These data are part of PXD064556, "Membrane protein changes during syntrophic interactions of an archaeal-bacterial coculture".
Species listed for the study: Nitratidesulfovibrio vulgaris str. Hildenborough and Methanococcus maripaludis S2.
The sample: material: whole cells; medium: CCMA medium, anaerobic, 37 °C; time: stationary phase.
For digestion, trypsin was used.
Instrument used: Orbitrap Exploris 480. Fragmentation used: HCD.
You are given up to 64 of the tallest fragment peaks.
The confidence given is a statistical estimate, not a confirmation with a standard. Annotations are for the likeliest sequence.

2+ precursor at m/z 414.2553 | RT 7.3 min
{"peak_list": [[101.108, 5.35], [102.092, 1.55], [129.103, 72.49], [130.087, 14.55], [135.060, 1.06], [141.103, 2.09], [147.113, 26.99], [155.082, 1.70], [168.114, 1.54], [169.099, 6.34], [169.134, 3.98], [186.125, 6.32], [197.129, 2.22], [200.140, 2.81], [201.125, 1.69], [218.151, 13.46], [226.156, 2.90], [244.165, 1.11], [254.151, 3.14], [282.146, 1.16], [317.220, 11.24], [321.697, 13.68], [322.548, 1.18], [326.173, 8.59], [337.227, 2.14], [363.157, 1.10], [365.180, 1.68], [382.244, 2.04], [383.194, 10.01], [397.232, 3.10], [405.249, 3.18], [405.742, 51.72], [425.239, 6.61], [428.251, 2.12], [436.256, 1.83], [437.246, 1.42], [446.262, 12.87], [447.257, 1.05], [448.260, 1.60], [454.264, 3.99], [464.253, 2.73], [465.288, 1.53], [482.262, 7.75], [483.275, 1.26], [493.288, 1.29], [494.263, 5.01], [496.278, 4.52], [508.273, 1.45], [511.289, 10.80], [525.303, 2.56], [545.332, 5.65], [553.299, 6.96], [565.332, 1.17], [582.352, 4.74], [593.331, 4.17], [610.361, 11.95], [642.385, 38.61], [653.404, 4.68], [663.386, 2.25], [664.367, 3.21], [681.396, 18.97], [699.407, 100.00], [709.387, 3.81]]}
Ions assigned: 101.108 is a1 | 129.103 is y1-H2O | 130.087 is y1-NH3 | 147.113 is y1 | 155.082 is int. GP | 168.114 is b2-H2O | 169.099 is b2-NH3 | 169.134 is int. PV-CO | 186.125 is b2 | 197.129 is int. PV | 200.140 is y2-H2O | 201.125 is y2-NH3 | 218.151 is y2 | 254.151 is int. GPV | 317.220 is y3 | 321.697 is y6(2+) | 326.173 is int. PVE | 382.244 is b4 | 383.194 is int. GPVE | 405.249 is prec-H2O(2+) | 405.742 is prec-NH3(2+) | 425.239 is int. PVEV | 428.251 is y4-H2O | 446.262 is y4 | 494.263 is b5-NH3 | 496.278 is int. PVEVA | 511.289 is b5 | 545.332 is y5 | 593.331 is b6-NH3 | 610.361 is b6 | 642.385 is y6 | 653.404 is a7 | 663.386 is b7-H2O | 664.367 is b7-NH3 | 681.396 is b7 | 699.407 is y7
Proposed peptides:
#1 KGPVEVAK 99%
Modified residues: none
Chemical formula: C37H66N10O11
Monoisotopic mass: 826.4913 Da
Intensity explained: 89%
Protein match: GAF domain protein (DVU_0566, Q72EL2)
Location: 70-77
Precursor neutral mass: 826.496 Da